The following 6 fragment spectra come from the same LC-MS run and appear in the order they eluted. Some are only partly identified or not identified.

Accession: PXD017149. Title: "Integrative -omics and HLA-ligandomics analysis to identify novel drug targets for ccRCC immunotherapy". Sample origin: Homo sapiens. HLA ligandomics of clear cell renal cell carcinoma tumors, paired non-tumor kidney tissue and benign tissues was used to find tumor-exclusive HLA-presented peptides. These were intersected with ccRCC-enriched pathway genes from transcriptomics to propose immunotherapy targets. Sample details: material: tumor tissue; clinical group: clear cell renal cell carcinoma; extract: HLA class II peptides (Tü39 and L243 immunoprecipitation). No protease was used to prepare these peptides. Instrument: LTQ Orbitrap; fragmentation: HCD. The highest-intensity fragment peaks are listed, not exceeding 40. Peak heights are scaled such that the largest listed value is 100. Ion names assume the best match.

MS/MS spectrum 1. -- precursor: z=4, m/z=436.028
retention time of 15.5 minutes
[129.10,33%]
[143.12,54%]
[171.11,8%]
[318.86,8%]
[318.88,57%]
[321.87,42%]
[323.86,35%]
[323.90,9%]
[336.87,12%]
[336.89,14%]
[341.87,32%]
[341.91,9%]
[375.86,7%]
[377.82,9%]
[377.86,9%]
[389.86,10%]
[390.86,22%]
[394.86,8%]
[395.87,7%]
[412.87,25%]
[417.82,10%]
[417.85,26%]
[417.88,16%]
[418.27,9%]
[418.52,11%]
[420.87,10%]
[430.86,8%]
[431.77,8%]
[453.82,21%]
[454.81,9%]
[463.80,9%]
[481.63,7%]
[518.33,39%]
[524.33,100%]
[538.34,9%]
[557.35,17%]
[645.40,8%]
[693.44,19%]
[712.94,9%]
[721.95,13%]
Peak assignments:
  645.40 y7
  693.44 y13^2+
  524.33 y15^3+
  557.35 y16^3+
  418.27 y16^4+
  171.11 b2
  129.10 y1-18
  143.12 a2
  431.77 parent-17^4+
  418.52 y16^4+ isotope
ID: AVGKNKRLTKGGKKGAK
Certainty: 90%
Mods: none
Bond coverage: 4 of 16

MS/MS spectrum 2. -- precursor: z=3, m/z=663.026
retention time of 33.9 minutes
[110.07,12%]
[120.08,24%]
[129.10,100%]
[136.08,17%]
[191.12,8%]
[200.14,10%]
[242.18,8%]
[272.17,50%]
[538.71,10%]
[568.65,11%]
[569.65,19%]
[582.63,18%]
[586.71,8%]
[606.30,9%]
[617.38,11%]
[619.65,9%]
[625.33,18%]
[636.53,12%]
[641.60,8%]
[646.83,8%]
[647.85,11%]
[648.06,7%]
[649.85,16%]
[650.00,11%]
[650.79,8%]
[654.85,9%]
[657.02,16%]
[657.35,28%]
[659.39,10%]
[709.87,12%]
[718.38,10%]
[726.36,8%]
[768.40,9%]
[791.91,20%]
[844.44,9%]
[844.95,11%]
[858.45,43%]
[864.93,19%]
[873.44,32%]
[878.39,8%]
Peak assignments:
  272.17 y2
  768.40 y7
  649.85 y12^2+
  718.38 y13^2+
  791.91 y14^2+
  873.44 y15^2+
  582.63 y15^3+
  625.33 y16^3+
  242.18 b2
  858.45 b15^2+
  709.87 y13-17^2+
  864.93 y15-17^2+
  657.02 parent-18^3+
  657.35 parent-17^3+
  110.07 imm(H)
  120.08 imm(F)
  136.08 imm(Y)
ID: LKYFHTSVSRPGRGEPR
Certainty: 90%
Mods: none
Bond coverage: 7 of 16

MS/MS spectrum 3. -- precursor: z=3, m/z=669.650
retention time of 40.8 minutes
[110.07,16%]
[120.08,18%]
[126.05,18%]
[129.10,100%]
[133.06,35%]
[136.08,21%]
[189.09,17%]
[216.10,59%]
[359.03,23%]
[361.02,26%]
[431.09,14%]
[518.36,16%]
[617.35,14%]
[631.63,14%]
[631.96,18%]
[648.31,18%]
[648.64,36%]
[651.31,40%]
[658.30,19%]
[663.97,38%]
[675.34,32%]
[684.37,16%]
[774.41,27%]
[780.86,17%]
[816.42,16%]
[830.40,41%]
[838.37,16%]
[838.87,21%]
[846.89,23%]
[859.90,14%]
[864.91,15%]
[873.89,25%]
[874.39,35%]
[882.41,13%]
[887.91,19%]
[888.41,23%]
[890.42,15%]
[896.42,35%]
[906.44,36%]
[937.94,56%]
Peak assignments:
  133.06 y1
  816.42 y7
  846.89 y13^2+
  896.42 y14^2+
  216.10 b2
  838.37 b13^2+
  873.89 b14^2+
  937.94 b15^2+
  887.91 y14-17^2+
  648.31 parent-64^3+
  663.97 parent-17^3+
  648.64 parent-64^3+ isotope
  838.87 b13^2+ isotope
  874.39 b14^2+ isotope
  888.41 y14-17^2+ isotope
ID: SQVM[Oxidation]REWEEAERQAKN
Certainty: 90%
Mods: oxidation on M4
Bond coverage: 6 of 15

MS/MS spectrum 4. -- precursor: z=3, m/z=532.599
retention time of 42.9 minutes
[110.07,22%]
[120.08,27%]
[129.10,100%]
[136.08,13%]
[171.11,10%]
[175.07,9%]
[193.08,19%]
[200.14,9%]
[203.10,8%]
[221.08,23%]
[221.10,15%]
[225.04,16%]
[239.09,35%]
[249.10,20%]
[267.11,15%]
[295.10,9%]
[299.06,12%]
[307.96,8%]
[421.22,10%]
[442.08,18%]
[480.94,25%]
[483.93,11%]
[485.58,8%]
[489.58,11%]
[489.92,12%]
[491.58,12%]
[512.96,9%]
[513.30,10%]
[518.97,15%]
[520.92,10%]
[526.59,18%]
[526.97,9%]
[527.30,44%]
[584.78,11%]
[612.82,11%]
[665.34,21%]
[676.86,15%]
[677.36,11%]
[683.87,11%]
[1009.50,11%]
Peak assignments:
  193.08 y2
  665.34 y12^2+
  489.58 y13^3+
  267.11 b2
  175.07 y2-18
  249.10 b2-18
  526.59 parent-18^3+
  110.07 imm(H)
  120.08 imm(F)
  489.92 y13^3+ isotope
ID: EHGIRFFETSAKSS
Certainty: 60%

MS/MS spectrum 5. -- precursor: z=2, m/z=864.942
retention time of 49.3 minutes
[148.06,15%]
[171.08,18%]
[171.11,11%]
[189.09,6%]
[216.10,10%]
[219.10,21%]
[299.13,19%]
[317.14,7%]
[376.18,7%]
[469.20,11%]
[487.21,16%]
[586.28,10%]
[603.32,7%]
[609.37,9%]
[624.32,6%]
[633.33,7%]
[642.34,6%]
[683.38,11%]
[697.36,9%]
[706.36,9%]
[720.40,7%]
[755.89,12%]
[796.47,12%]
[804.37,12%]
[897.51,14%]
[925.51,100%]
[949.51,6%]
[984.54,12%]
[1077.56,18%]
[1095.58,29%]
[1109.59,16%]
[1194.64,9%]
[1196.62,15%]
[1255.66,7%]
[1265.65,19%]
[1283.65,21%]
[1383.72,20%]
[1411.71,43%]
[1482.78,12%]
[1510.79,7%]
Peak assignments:
  148.06 y1
  219.10 y2
  804.37 y8
  189.09 b2
  317.14 b3
  683.38 b6
  796.47 b7
  925.51 b8
  1109.59 b10
  1196.62 b11
  1283.65 b12
  642.34 b12^2+
  1411.71 b13
  706.36 b13^2+
  1510.79 b14
  755.89 b14^2+
  171.08 b2-18
  299.13 b3-18
  1265.65 b12-18
  633.33 b12-18^2+
  697.36 b13-18^2+
  897.51 a8
  1255.66 a12
  1383.72 a13
  1482.78 a14
  171.11 int VA
  216.10 int SQ
  487.21 int PSSSQ
  586.28 int PSSSQV
  609.37 int PIRIE
ID: STQPIRIEPSSSQVAE
Certainty: 99%
Mods: none
Bond coverage: 11 of 15

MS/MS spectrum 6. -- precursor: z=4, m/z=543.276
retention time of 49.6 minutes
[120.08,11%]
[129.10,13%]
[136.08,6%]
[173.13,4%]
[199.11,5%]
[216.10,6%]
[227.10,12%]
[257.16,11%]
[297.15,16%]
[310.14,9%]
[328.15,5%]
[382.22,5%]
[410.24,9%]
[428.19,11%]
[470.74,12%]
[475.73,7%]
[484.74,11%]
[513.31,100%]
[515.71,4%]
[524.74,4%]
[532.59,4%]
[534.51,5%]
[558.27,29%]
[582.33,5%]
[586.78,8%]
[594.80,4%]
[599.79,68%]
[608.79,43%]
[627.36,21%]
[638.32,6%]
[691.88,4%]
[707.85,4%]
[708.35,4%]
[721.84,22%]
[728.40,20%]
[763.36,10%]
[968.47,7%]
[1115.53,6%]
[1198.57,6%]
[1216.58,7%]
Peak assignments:
  513.31 y5
  257.16 y5^2+
  627.36 y6
  728.40 y7
  428.19 b7^2+
  968.47 b8
  484.74 b8^2+
  1115.53 b9
  558.27 b9^2+
  1216.58 b10
  608.79 b10^2+
  721.84 b12^2+
  475.73 b8-18^2+
  1198.57 b10-18
  599.79 b10-18^2+
  763.36 b13-18^2+
  310.14 a3
  199.11 int TP
  216.10 int TN
  227.10 int EP
  328.15 int TPE
  382.22 int PRAG
  120.08 imm(F)
ID: [Gln->pyro-Glu]-QEPHRHSIFTPETNPRAGL
Certainty: 90%
Mods: cyclisation to pyroglutamate on the N-terminus
Bond coverage: 7 of 18